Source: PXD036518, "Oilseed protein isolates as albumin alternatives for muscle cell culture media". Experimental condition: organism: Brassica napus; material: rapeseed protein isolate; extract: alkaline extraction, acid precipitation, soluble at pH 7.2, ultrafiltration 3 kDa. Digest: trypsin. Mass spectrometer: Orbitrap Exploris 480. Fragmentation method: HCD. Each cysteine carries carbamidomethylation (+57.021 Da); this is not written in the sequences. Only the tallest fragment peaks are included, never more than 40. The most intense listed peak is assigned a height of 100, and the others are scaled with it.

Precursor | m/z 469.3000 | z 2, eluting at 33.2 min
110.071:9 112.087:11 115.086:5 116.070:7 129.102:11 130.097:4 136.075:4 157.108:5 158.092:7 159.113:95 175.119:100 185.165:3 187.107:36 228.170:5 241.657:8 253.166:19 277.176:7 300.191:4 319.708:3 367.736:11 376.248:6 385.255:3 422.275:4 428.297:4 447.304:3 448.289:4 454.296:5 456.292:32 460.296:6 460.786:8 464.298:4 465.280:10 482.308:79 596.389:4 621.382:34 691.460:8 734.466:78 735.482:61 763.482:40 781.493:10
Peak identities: y1 +R = 175.119; y3 +PL = 385.255; y4 +P = 482.308; y4++ = 241.657; y5++ +R = 319.708; y6++ +I = 376.248; b2 +SV = 187.107; b3 +I = 300.191; b4 +R = 456.292; b5++ +P = 277.176; b7 +PL = 763.482; y1-H2O = 157.108; y1-NH3 = 158.092; y4-H2O = 464.298; y4-NH3 = 465.280; y5-NH3 = 621.382; y6-NH3 = 734.466; y6-NH3++ = 367.736; a2 = 159.113; a4 = 428.297; a7 = 735.482; parent-H2O++ = 460.296; parent-NH3++ = 460.786; Imm-R-NH3 = 112.087
Potential peptides:
  SVIRPPLR | 98%
Calculated mass: 936.5869 Da; Explained intensity: 86%; Cleavages seen: 5 of 7; Observed mass: 936.585 Da; Peptide ends: one end was not made by the enzyme; Residues whose order the peaks leave open: S1-V2, P6-L7